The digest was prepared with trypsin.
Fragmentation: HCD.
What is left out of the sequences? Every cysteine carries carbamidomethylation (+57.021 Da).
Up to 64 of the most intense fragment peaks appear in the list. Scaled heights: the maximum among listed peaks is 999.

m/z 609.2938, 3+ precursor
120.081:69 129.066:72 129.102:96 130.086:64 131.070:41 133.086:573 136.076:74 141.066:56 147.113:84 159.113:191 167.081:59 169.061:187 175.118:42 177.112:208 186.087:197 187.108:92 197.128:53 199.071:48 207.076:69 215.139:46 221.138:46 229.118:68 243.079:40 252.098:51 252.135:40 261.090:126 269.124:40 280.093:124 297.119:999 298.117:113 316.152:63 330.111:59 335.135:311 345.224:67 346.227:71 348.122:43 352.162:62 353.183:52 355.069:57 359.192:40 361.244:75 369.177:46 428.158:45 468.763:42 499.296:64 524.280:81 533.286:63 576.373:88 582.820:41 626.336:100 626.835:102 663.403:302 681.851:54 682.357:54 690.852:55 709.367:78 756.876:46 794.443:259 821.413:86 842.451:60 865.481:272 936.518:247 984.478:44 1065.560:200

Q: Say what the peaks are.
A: 147.113 = y1 | 361.244 = y3 | 576.373 = y5 | 663.403 = y6 | 794.443 = y7 | 865.481 = y8 | 936.518 = y9 | 468.763 = y9++ | 1065.560 = y10 | 533.286 = y10++ | 582.820 = y11++ | 626.336 = y12++ | 690.852 = y13++ | 129.102 = y1-H2O | 130.086 = y1-NH3 | 524.280 = y10-H2O++ | 681.851 = y13-H2O++ | 169.061 = b2-H2O | 297.119 = b3-H2O | 428.158 = b4-H2O | 159.113 = int SV-CO | 186.087 = int GQ | 187.108 = int SV | 197.128 = int TL-H2O | 215.139 = int TL | 229.118 = int VE | 243.079 = int ME-H2O | 261.090 = int ME | 316.152 = int ESV | 330.111 = int MES-H2O | 348.122 = int MES | 626.835 = y12++ iso1 | 682.357 = y13-H2O++ iso1

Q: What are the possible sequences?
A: EGQMESVEAAMSSKTLK (prob. 0.99)

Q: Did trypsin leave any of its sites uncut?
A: Missed cleavage count: 1; located after K14.

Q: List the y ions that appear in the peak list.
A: y1, y3, y5, y6, y7, y8, y9, y10, y11, y12 and y13.

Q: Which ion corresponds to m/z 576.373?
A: The peak at m/z 576.373 is assigned to y5, which represents the last 5 residues (SKTLK), charge 1+.

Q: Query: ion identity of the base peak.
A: The ion b3-H2O accounts for m/z 297.119: the first 3 residues (EGQ), charge 1+ after loss of water.